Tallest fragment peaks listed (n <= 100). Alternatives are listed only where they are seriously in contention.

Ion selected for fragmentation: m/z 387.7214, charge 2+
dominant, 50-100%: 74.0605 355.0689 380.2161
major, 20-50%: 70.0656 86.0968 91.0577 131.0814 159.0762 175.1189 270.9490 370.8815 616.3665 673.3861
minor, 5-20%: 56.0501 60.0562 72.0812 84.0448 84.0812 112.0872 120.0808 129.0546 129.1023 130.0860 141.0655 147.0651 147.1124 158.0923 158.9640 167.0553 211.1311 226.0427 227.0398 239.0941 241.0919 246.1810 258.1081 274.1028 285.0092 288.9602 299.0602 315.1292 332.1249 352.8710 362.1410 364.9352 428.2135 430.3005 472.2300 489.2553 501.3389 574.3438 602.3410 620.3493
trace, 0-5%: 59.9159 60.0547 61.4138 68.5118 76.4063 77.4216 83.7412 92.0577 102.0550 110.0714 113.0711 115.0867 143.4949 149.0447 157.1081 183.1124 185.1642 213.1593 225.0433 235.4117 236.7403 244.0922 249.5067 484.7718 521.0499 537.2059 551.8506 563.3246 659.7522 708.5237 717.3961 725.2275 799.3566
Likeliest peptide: TGDAAIVK [0.99]
Modified residues: none; Elemental formula: C33H59N9O12; Monoisotopic mass: 773.4283 Da; Precursor error: -0.1 ppm; Intensity explained: 37%; Backbone bonds with an ion: 6 of 7; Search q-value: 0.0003; From protein: Elongation factor 1-alpha (ef1a, A0A060HQ54); Protein positions: 383-390; Protein's organism: Nitrososphaera viennensis; Measured neutral mass: 773.428 Da
Assigned peaks:
- 72.0812: imm(V)
- 74.0605: a1
- 84.0812: imm(K-NH3)
- 86.0968: imm(L/I)
- 129.1023: y1-H2O
- 130.0860: y1-NH3
- 131.0814: a2
- 141.0655: b2-H2O
- 147.1124: y1
- 159.0762: b2
- 244.0922: internal-GDA
- 246.1810: y2
- 258.1081: internal-DAA
- 274.1028: b3
- 315.1292: internal-GDAA
- 430.3005: y4
- 501.3389: y5
- 616.3665: y6
- 673.3861: y7

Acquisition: The sample was prepared from Nitrososphaera viennensis EN76. Recorded for this sample: strain: EN76; material: membrane fraction; medium: freshwater medium with ammonium chloride and pyruvate; setting: continuous bioreactor culture; extract: n-dodecyl-beta-D-maltoside solubilised membrane proteins, gel bands. Proteins were digested with trypsin. Instrument: Q Exactive HF. Processing: isotope clusters collapsed and converted to charge 1; other peaks left as measured.